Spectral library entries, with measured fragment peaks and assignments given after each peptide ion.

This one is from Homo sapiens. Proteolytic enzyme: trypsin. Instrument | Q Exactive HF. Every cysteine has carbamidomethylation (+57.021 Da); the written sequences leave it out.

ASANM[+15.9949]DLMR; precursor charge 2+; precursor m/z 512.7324
  802.389 = 18 <y7-CH4SO+>
  795.344 = 19 <y6+>
  752.371 = 42
  751.358 = 10
  740.465 = 17
  731.348 = 51 <y6-CH4SO+>
  681.305 = 34 <y5+>
  653.310 = 18
  652.299 = 11
  617.309 = 14 <y5-CH4SO+>
  534.268 = 39 <y4+>
  419.242 = 49 <y3+>
  349.156 = 10
  309.157 = 15
  306.159 = 32 <y2+>
  305.976 = 18
  296.161 = 10
  254.148 = 12
  219.820 = 8
  212.102 = 10 <b3-H2O+>
  208.484 = 11
  175.119 = 99 <y1+>
  171.148 = 8
  159.077 = 34 <b2+>
  158.092 = 13 <y1-NH3+>
  147.113 = 47
  146.800 = 8
  141.066 = 18 <b2-H2O+>
  136.086 = 8
  136.076 = 62
  131.081 = 51 <a2+>
  130.086 = 35
  129.102 = 100
  129.066 = 11
  122.296 = 7
  120.081 = 45
  115.086 = 10
  110.072 = 16
Conf.: secure, 99%

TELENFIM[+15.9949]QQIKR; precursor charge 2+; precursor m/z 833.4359
  1582.432 = 7
  1371.771 = 7 <y11-CH4SO+>
  1322.666 = 8 <y10+>
  1277.813 = 7
  1259.073 = 5
  1258.691 = 11 <y10-CH4SO+>
  1193.633 = 22 <y9+>
  1176.610 = 6 <y9-NH3+>
  1136.508 = 7
  1129.634 = 35
  1079.615 = 11 <y8+>
  1015.594 = 34
  932.524 = 24 <y7+>
  890.887 = 6
  868.540 = 40 <y7-CH4SO+>
  824.912 = 7 <parent-NH3++>
  819.451 = 40 <y6+>
  801.432 = 25 <parent-CH4SO++>
  755.458 = 39
  718.395 = 11 <y11++>
  717.315 = 8 <b6-NH3+>
  672.417 = 11 <y5+>
  647.008 = 7
  645.822 = 7
  597.329 = 8 <y9++>
  416.297 = 7 <y3+>
  357.176 = 9 <internal LEN>
  354.601 = 5
  344.181 = 25 <b3+>
  303.213 = 23 <y2+>
  274.124 = 5
  243.134 = 11 <internal EL>
  231.098 = 100 <b2+>
  216.097 = 6
  215.141 = 7 <internal EL-CO>
  203.103 = 42 <a2+>
  200.141 = 6
  183.260 = 5
  175.119 = 40 <y1+>
  171.113 = 6
  170.103 = 5
  159.092 = 31
  136.075 = 23
  130.087 = 6
  130.065 = 12
  129.103 = 70
  121.960 = 5
  120.081 = 11 <immonium F>
  110.072 = 10
  103.085 = 6
  102.056 = 9 <immonium E>
  101.072 = 6 <immonium Q>
Conf.: secure, 99%

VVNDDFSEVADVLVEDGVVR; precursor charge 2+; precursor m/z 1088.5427
  1863.877 = 4
  1748.848 = 3
  1634.827 = 10
  1633.851 = 13 <y15+>
  1486.774 = 47 <y14+>
  1400.730 = 11
  1399.744 = 22 <y13+>
  1381.733 = 3 <y13-H2O+>
  1270.702 = 54 <y12+>
  1171.632 = 100 <y11+>
  1100.596 = 50 <y10+>
  1005.444 = 3 <b9+>
  985.568 = 37 <y9+>
  960.387 = 3
  906.385 = 7 <b8+>
  889.356 = 5 <b8-NH3+>
  888.361 = 3
  886.502 = 54 <y8+>
  861.340 = 3
  807.316 = 4
  790.298 = 3
  789.310 = 4
  773.416 = 34 <y7+>
  708.251 = 4
  691.225 = 3
  674.350 = 43 <y6+>
  660.259 = 3
  645.289 = 6
  643.234 = 3
  591.239 = 11
  579.202 = 3
  574.217 = 8
  546.222 = 4
  545.306 = 21 <y5+>
  543.246 = 13 <b5+>
  525.230 = 3 <b5-H2O+>
  492.174 = 16 <internal NDDF>
  475.144 = 6
  464.180 = 3
  447.154 = 3
  446.164 = 3
  444.174 = 17 <internal VNDD>
  430.278 = 95 <y4+>
  428.217 = 9 <b4+>
  427.146 = 7
  378.129 = 3 <internal DDF>
  345.104 = 37 <internal NDD>
  329.146 = 8 <internal VND>
  328.080 = 3
  319.166 = 3
  316.153 = 3 <internal SEV>
  313.186 = 11 <b3+>
  301.190 = 3
  298.139 = 3 <internal SEV-H2O>
  274.187 = 11 <y2+>
  263.103 = 4 <internal DF>
  235.108 = 4 <internal FS>
  230.077 = 27 <internal ND>
  214.119 = 3 <internal VN>
  199.144 = 27 <b2+>
  175.119 = 22 <y1+>
  171.149 = 36 <a2+>
  169.098 = 3
  120.082 = 9 <immonium F>
Conf.: secure, 99%

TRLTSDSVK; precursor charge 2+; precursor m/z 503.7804
  860.449 = 24 <b8+>
  835.417 = 42
  834.419 = 5
  833.437 = 5
  832.454 = 43 <a8+>
  818.384 = 6
  761.380 = 71 <b7+>
  749.410 = 5 <y7+>
  743.363 = 23 <b7-H2O+>
  733.382 = 5 <a7+>
  675.367 = 14
  674.348 = 73 <b6+>
  671.316 = 11
  545.344 = 4
  516.277 = 11
  494.775 = 5 <parent-H2O++>
  494.248 = 6
  488.315 = 4
  488.242 = 36
  486.267 = 12
  481.765 = 5
  475.225 = 4
  468.253 = 5
  467.745 = 5
  459.264 = 5
  446.722 = 6
  418.213 = 22
  412.254 = 4
  409.701 = 5
  406.212 = 18
  381.191 = 5 <b7++>
  357.159 = 23
  337.681 = 4 <b6++>
  333.213 = 18 <y3+>
  288.203 = 4
  275.207 = 4
  271.176 = 11
  266.151 = 11
  258.154 = 4 <b2+>
  258.091 = 55
  246.182 = 25 <y2+>
  241.130 = 10 <b2-NH3+>
  230.096 = 11
  216.099 = 5
  208.349 = 5
  201.124 = 4
  187.108 = 18
  175.119 = 46
  173.128 = 6
  171.113 = 6
  171.077 = 10
  158.092 = 4
  147.113 = 95 <y1+>
  143.118 = 41
  143.082 = 5
  133.043 = 15
  130.087 = 70 <y1-NH3+>
  129.113 = 5 <immonium R>
  129.103 = 100 <y1-H2O+>
  129.092 = 5
  120.081 = 14
  115.087 = 6
  112.087 = 4 <immonium R-NH3>
  110.072 = 6
Conf.: secure, 98%

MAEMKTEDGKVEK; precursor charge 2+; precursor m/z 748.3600
  1033.542 = 11 <y9+>
  905.457 = 19 <y8+>
  739.357 = 14 <parent-H2O++>
  731.390 = 13
  730.366 = 11
  573.286 = 9
  560.344 = 30 <y5+>
  543.378 = 9
  332.126 = 58 <b3+>
  305.975 = 20
  297.755 = 10
  258.142 = 14 <y2-H2O+>
  208.312 = 13
  203.084 = 34 <b2+>
  182.093 = 11
  175.118 = 9
  175.089 = 13 <a2+>
  172.108 = 11
  147.113 = 14 <y1+>
  134.496 = 8
  129.102 = 100 <y1-H2O+>
  104.053 = 9 <immonium M>
Conf.: secure, 99%

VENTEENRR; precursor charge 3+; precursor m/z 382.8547
  891.380 = 4
  873.366 = 2
  809.360 = 2
  787.367 = 6 <y6-NH3+>
  762.343 = 4
  745.326 = 2
  686.320 = 16 <y5-NH3+>
  669.308 = 2
  668.391 = 14
  661.322 = 2
  597.351 = 7
  557.280 = 20 <y4-NH3+>
  547.259 = 2
  524.245 = 100 <y8++>
  515.239 = 39 <y8-H2O++>
  514.272 = 2
  507.218 = 2
  506.729 = 7
  474.186 = 2 <internal ENTE>
  465.211 = 3
  459.724 = 95 <y7++>
  451.209 = 36 <y7-NH3++>
  450.718 = 6 <y7-H2O++>
  445.263 = 4 <y3+>
  442.701 = 3
  442.205 = 3
  428.237 = 12 <y3-NH3+>
  403.197 = 2
  402.701 = 18 <y6++>
  394.189 = 2 <y6-NH3++>
  393.695 = 2 <y6-H2O++>
  385.184 = 2
  380.689 = 2
  373.210 = 2
  352.178 = 9 <y5++>
  343.172 = 2 <y5-H2O++>
  327.131 = 7
  319.174 = 3
  314.194 = 2 <y2-NH3+>
  309.159 = 3
  309.119 = 3
  287.656 = 14 <y4++>
  244.093 = 4 <internal EN>
  231.097 = 3 <internal TE>
  229.119 = 13 <b2+>
  226.083 = 8 <internal EN-H2O>
  223.136 = 15 <y3++>
  216.098 = 6 <internal NT>
  208.583 = 2
  203.102 = 2 <internal TE-CO>
  201.124 = 47 <a2+>
  199.071 = 3
  198.089 = 2 <internal NT-H2O>
  188.103 = 8 <internal NT-CO>
  183.114 = 2
  181.061 = 3
  175.119 = 28 <y1+>
  141.103 = 3
  138.092 = 2
  130.086 = 3
  129.103 = 17
  112.088 = 9 <immonium R-NH3>
  110.072 = 3
  102.056 = 21 <immonium E>
Conf.: secure, 99%